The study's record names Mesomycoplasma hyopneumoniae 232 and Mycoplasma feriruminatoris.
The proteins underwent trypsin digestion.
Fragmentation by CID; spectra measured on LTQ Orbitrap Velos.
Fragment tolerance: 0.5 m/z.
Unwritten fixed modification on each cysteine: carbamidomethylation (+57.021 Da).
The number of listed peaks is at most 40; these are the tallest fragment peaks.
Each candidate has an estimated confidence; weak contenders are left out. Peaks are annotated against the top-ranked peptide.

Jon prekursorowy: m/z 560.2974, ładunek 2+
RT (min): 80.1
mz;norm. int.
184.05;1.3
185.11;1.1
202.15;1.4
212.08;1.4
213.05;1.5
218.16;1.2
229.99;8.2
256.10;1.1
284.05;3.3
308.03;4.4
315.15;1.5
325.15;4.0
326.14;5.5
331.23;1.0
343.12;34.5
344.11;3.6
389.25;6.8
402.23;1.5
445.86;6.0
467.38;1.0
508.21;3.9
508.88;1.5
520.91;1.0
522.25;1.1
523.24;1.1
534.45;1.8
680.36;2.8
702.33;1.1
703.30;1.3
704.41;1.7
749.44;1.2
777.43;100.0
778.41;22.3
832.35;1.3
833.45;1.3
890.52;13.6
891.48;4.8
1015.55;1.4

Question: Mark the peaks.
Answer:
218.16: y2 +AK
331.23: y3 +I
402.23: y4 +A
680.36: y6 +MF
777.43: y7 +P
389.25: y7 2+
890.52: y8 +L
445.86: y8 2+
229.99: b2 +ND
343.12: b3 +L
325.15: b3-H2O
326.14: b3-NH3
778.41: y7 13C
891.48: y8 13C

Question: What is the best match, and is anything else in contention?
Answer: NDLPMFAIAK
How sure: 99%

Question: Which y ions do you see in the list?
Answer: y2, y3, y4, y6, y7 and y8.

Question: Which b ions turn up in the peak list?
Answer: b2 and b3.

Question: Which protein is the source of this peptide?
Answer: Uncharacterized protein (mhp438, Q600L7, Mesomycoplasma hyopneumoniae), residues 262 to 271.

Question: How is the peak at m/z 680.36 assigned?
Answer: What appears at m/z 680.36 is y6, namely the last 6 residues (MFAIAK), charge 1+.